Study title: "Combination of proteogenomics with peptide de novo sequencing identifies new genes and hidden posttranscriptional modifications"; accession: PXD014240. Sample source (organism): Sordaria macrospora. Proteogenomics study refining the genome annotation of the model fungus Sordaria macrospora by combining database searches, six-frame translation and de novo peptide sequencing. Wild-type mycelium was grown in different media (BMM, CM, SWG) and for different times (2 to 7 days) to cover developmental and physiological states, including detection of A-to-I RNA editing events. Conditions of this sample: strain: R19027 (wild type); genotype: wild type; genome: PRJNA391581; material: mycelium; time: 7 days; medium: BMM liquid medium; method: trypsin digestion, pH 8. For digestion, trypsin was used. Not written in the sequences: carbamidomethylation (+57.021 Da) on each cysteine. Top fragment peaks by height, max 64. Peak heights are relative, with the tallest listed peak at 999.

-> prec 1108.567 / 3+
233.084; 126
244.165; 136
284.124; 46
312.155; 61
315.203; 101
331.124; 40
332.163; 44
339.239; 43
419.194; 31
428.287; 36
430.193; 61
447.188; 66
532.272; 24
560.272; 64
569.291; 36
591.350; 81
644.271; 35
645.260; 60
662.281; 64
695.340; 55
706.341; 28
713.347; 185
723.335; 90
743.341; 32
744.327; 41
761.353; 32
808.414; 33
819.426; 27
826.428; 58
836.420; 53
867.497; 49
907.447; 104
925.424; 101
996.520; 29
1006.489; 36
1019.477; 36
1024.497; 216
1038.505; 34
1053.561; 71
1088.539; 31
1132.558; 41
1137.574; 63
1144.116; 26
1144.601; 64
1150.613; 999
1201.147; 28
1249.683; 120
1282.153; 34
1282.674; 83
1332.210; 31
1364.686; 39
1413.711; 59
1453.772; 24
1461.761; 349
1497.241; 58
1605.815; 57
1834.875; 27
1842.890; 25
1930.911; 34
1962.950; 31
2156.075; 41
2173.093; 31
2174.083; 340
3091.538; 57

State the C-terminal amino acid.
Lysine, i.e. K.

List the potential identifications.
TMVSNEVYLLPLKDDGSPDVPGEYIYIAPK
Confidence in the match: near certain
Lower-ranked matches: none found

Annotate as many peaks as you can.
244.165  y2+
284.124  int. PGE
312.155  int. PDV
315.203  y3+
331.124  int. SNE
332.163  b3+
339.239  int. PLK
419.194  b4+
428.287  y4+
430.193  int. VSNE
447.188  int. PGEY
560.272  int. PGEYI
569.291  int. PLKDD
591.350  y5+
644.271  b6-H2O+
645.260  b6-NH3+
662.281  b6+
723.335  int. PGEYIY
743.341  b7-H2O+
744.327  b7-NH3+
761.353  b7+
867.497  y7+
1019.477  b9-H2O+
1053.561  y9+
1150.613  y10+
1249.683  y11+
1461.761  y13+
1605.815  y15+
2156.075  b20-H2O+
2174.083  b20+